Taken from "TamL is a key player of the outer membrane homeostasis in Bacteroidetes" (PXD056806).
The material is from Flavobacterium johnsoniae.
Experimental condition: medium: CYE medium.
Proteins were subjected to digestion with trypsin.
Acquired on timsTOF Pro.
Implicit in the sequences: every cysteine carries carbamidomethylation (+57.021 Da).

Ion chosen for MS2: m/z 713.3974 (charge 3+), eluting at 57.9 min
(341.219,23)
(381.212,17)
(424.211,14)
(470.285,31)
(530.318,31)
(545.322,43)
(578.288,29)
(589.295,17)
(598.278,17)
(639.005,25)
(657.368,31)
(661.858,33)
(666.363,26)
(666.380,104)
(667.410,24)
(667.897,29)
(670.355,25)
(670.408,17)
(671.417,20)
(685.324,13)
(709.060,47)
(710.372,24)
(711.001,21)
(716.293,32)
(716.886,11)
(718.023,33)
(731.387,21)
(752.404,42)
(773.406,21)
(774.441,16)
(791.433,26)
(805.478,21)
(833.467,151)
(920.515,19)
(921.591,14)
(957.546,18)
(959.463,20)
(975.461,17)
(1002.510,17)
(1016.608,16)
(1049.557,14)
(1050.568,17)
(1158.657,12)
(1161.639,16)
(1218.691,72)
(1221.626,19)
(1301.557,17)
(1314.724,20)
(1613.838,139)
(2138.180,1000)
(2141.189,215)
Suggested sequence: LSDKLIYKQELPLETGYK, probability 0.90
Cleavages seen: 7 of 17
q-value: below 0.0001
Organism: Flavobacterium johnsoniae
Precursor neutral mass: 2137.170 Da
Order not shown by the fragments: L1-L5, K8-Q9, L13-K18
Labelled peaks:
545.322  b9++
657.368  b11-H2O++
666.380  b11++
670.408  b6
710.372  y6
791.433  y13++
833.467  b7
920.515  y8
1049.557  y9
1050.568  y9 iso1
1218.691  b10
1314.724  b11-NH3
2138.180  parent